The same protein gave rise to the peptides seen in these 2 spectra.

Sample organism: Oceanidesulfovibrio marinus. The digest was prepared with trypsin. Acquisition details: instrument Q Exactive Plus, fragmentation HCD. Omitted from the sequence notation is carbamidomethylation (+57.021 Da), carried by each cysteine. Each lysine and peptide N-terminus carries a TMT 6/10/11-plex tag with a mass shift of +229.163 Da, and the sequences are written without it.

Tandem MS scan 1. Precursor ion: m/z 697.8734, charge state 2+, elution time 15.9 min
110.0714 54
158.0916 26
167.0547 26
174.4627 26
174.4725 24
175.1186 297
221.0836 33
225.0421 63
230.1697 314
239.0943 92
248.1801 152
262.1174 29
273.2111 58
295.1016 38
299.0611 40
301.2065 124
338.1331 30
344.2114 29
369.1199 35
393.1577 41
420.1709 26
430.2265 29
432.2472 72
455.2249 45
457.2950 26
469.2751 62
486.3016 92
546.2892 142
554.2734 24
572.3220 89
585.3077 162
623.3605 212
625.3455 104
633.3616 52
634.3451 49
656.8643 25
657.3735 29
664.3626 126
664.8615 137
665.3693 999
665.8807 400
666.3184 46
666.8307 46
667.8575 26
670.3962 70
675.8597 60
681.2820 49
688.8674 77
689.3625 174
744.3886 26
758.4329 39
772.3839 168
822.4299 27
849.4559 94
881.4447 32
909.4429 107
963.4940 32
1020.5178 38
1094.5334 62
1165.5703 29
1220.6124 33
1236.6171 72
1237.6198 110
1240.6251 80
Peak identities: 175.1186 y(1) +R, 486.3016 y(4) +PTI, 623.3605 y(5) +H, 849.4559 y(7) +PE, 963.4940 y(8) +N, 1094.5334 y(9) +M, 301.2065 b(1) +A, 432.2472 b(2) +M, 546.2892 b(3) +N, 772.3839 b(5) +PE, 909.4429 b(6) +H, 455.2249 b(6)++, 554.2734 b(8)++ +PT, 158.0916 y(1)-NH3, 469.2751 y(4)-NH3, 273.2111 a(1), 744.3886 a(5), 881.4447 a(6), 688.8674 p-H2O++, 689.3625 p-NH3++, 110.0714 imm H, 230.1697 intact tag
Putative IDs:
* AMNPEHPTIR [99%]

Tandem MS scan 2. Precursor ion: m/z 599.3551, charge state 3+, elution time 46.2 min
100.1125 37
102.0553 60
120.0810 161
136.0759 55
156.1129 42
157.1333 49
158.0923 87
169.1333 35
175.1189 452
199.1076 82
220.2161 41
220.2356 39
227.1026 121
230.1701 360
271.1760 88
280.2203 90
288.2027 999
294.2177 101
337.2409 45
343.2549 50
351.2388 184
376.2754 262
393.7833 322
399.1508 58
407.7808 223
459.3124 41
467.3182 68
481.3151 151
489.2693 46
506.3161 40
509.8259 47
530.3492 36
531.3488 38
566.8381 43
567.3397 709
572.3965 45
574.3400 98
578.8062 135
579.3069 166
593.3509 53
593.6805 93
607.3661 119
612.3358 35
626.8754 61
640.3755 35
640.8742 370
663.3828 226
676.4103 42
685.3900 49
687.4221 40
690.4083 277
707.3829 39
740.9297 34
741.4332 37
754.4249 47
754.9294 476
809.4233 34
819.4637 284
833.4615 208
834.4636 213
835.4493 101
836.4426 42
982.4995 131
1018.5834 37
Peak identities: 175.1189 y(1) +R, 288.2027 y(2) +I, 663.3828 y(5) +FVE, 982.4995 y(8) +FGD, 294.2177 b(1)++ +K, 351.2388 b(2)++ +N, 407.7808 b(3)++ +I, 481.3151 b(4)++ +F, 509.8259 b(5)++ +G, 567.3397 b(6)++ +D, 640.8742 b(7)++ +F, 690.4083 b(8)++ +V, 754.9294 b(9)++ +E, 158.0923 y(1)-NH3, 271.1760 y(2)-NH3, 593.3509 p-H2O+++, 593.6805 p-NH3+++, 489.2693 int(FVEI), 102.0553 imm E, 120.0810 imm F, 230.1701 intact tag
Putative IDs:
* KNIFGDFVEIR [99%]

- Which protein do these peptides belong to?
  Pyruvate:ferredoxin oxidoreductase (nifJ, A0ABX6NC80).

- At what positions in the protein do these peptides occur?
  KNIFGDFVEIR (49-59), AMNPEHPTIR (207-216).

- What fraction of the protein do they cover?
  Coverage = 21/1219 residues = 2%.